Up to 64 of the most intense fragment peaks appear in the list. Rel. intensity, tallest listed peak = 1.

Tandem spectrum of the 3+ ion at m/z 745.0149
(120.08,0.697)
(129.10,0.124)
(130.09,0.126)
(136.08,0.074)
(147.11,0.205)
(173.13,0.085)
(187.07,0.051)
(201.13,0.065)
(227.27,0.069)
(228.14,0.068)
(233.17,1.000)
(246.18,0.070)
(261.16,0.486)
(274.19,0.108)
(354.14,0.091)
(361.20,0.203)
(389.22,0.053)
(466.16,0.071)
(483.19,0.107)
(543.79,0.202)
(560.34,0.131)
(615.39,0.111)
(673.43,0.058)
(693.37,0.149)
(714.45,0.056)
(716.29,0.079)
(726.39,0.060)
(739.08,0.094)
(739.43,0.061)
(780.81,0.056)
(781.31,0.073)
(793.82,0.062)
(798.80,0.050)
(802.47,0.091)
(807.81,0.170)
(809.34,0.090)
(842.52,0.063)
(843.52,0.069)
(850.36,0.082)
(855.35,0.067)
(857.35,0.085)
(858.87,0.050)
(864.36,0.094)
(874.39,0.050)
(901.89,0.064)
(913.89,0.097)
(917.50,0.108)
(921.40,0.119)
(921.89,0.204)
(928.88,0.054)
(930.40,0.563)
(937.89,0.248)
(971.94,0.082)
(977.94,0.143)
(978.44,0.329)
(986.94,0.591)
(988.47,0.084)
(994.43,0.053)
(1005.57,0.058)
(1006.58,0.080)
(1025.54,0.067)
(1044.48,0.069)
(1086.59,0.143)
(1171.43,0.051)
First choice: FIIGSVSEDNSEDEISNLVK with a calcium ion in place of two protons (+37.947 Da) (unlocalised) [40%]
Neutral mass: 2232.023 Da
Peak identities:
m/z 233.17: a2+
m/z 120.08: imm F
m/z 986.94: y18++
m/z 930.40: y17++
m/z 261.16: b2+
m/z 978.44: y18-NH3++
m/z 147.11: y1+
m/z 921.89: y17-NH3++
m/z 977.94: y18-H2O++
m/z 560.34: y5+
m/z 130.09: y1-NH3+
m/z 129.10: y1-H2O+
m/z 921.40: y17-H2O++
m/z 917.50: y8+
m/z 802.47: y7+
m/z 173.13: internal-IS-CO
m/z 246.18: y2+
m/z 228.14: internal-NL
m/z 201.13: internal-IS
m/z 901.89: y16++
m/z 673.43: y6+

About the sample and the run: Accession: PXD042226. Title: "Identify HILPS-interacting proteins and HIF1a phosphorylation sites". Sample origin: Homo sapiens. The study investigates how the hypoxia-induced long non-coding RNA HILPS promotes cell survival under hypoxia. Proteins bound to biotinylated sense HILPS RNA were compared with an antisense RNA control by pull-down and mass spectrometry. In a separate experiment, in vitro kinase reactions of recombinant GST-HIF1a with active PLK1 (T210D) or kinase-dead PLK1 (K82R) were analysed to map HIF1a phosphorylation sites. Experimental condition: material: RNA pull-down eluate; treatment: bait: biotinylated antisense HILPS RNA (control). Digestion was done with trypsin. Tandem mass spectra were obtained on Q Exactive by means of HCD fragmentation.